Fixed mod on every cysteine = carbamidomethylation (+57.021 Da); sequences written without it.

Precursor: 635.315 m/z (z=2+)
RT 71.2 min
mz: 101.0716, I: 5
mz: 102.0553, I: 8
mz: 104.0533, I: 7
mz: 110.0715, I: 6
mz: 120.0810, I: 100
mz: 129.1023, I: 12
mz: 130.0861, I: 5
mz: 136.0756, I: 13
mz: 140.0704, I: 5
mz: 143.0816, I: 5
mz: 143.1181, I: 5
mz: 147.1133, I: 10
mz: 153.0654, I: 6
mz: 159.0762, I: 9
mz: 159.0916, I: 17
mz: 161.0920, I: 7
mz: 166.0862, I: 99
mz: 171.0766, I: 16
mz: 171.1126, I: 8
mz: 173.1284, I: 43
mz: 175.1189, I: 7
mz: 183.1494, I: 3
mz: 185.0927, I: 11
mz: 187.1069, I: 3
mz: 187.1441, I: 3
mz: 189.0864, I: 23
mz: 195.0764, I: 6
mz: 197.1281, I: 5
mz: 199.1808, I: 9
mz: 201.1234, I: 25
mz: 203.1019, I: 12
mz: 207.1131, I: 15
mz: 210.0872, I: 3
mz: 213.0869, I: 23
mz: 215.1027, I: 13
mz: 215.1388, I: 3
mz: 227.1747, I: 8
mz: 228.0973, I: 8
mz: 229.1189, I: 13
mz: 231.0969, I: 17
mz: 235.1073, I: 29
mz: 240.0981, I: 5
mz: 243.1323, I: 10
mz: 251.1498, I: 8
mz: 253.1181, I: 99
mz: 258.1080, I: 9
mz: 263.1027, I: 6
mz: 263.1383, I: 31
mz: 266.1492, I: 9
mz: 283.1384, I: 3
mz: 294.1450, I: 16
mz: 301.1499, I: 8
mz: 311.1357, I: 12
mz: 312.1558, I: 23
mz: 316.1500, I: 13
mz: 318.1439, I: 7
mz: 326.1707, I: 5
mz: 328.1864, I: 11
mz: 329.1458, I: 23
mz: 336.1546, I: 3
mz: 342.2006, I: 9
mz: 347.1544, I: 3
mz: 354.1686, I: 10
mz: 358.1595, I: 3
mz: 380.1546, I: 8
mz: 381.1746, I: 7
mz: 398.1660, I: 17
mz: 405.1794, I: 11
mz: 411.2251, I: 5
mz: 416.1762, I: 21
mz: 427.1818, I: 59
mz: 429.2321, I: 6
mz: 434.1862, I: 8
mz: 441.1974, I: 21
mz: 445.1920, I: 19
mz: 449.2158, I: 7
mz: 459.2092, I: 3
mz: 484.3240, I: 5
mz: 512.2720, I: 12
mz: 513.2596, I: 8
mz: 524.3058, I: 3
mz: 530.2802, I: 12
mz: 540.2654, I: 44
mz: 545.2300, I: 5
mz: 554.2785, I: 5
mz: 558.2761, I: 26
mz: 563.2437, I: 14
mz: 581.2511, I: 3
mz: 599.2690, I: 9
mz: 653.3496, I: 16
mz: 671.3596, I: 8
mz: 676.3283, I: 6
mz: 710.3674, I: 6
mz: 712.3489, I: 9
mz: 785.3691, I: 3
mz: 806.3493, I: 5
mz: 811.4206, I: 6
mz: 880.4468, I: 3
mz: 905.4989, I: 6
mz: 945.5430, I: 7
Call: ETVDLIGTSTSF
Est. probability: 99%
Alternative assignments: n/a
PTMs: none | Molecular formula: C55H88N12O22 | Intensity explained: 65% | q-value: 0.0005 | From protein: Multifunctional fusion protein (PSYICH_LOCUS15693, A0A9P0GGQ2) | Specificity: one end was not made by the enzyme | Residues whose order the peaks leave open: E1-T2, V3-D4, G7-T8
Ion assignments:
102.0553 → a1
120.0810 → Imm-F
143.1181 → int(IG-CO)
159.0762 → int(GT)
161.0920 → int(TS-CO)
166.0862 → y1
171.0766 → int(TS-H2O)
171.1126 → int(IG)
173.1284 → int(TV-CO)
187.1069 → int(VD-CO)
189.0864 → int(TS)
199.1808 → int(LI-CO)
201.1234 → int(TV)
203.1019 → a2
213.0869 → b2-H2O
215.1027 → int(VD)
227.1747 → int(LI)
229.1189 → int(DL)
231.0969 → b2
235.1073 → y2-H2O
253.1181 → y2
312.1558 → b3-H2O
316.1500 → int(TVD)
328.1864 → int(VDL)
336.1546 → y3-H2O
342.2006 → int(DLI)
347.1544 → int(GTST)
354.1686 → y3
427.1818 → b4-H2O
429.2321 → int(TVDL)
441.1974 → y4
445.1920 → b4
530.2802 → a5
540.2654 → b5-H2O
558.2761 → b5
581.2511 → y6-H2O
599.2690 → y6
653.3496 → b6-H2O
671.3596 → b6
710.3674 → b7-H2O
712.3489 → y7
811.4206 → b8-H2O

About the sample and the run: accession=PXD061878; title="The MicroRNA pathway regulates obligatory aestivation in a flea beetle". The sample analysed here came from Psylliodes chrysocephalus. The sample: material: whole body, adult females (pool of 4). The peptides result from digestion with trypsin. Instrument: Q Exactive; fragmentation: HCD.